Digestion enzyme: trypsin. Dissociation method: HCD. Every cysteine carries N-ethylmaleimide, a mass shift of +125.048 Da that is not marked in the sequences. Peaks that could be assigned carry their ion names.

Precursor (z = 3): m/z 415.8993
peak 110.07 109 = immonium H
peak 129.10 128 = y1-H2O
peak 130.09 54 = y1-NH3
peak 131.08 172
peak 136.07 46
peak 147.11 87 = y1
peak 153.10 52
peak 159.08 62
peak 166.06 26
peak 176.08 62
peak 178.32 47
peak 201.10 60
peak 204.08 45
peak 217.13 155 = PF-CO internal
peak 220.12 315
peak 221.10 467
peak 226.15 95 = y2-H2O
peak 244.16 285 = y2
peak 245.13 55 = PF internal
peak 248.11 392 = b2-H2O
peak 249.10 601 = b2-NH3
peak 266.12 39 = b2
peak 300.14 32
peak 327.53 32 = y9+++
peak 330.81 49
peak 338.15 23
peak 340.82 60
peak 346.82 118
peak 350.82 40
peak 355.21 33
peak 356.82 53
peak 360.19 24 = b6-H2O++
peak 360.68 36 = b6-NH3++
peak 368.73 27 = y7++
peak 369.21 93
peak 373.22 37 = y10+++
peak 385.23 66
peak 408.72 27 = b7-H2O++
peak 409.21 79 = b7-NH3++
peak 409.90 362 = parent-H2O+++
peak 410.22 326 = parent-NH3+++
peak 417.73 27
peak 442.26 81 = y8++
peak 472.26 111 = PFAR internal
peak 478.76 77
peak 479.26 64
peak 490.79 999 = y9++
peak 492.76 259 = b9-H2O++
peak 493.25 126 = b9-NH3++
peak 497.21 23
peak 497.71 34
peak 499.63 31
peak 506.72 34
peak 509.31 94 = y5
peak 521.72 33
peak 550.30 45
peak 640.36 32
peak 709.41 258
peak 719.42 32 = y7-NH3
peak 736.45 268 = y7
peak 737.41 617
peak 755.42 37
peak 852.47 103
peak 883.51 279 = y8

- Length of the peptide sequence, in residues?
  Residue count: 11.

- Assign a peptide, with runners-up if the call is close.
  QHPFARPPAPK
P(correct): 0.99